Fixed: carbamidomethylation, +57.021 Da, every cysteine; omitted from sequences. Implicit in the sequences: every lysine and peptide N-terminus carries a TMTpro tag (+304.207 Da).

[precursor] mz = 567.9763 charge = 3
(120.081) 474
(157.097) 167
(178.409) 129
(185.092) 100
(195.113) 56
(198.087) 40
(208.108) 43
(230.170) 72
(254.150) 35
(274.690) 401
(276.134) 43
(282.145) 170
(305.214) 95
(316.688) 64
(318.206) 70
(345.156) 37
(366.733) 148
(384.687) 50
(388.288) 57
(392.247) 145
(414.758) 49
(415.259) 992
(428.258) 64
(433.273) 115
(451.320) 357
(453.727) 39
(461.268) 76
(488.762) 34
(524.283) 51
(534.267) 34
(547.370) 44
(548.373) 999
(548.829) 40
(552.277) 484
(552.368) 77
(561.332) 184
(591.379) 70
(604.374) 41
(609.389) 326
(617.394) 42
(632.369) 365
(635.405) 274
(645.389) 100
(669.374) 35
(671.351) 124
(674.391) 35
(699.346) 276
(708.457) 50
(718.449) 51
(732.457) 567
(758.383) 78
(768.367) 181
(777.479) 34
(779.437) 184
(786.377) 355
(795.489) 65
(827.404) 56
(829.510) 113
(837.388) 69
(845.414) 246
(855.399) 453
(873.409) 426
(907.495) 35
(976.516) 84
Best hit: SCFSSPPSPK [99%]
Modified residues: only the fixed ones; Elemental formula: C63[13C]14H122N14[15N]4O22S; Monoisotopic mass: 1700.9053 Da; Precursor mass error: +1.0 ppm; Intensity explained: 73%; Species: Homo sapiens; Measured neutral mass: 1700.907 Da
Fragment assignments:
120.08	Imm-F
157.10	internal SP-CO
185.09	internal SP
195.11	internal PP
274.69	y2++
282.15	internal SPP
305.21	cleaved tag
318.21	y3++
366.73	y4++
392.25	b1+
415.26	y5++
451.32	y1+
524.28	a2+
534.27	b2-H2O+
548.37	y2+
552.28	b2+
617.39	y3-H2O+
635.41	y3+
671.35	a3+
699.35	b3+
732.46	y4+
758.38	a4+
768.37	b4-H2O+
786.38	b4+
829.51	y5+
845.41	a5+
855.40	b5-H2O+
873.41	b5+

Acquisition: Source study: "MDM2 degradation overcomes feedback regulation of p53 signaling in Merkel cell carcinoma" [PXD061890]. Sampled organism(s): Homo sapiens. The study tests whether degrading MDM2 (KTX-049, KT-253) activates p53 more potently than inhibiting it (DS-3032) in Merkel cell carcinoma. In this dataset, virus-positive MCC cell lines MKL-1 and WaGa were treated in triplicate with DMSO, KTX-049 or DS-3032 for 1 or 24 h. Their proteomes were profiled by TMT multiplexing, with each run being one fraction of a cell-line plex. enzyme=trypsin. The fragmentation method was HCD, and the measurements were made on Orbitrap Fusion Lumos.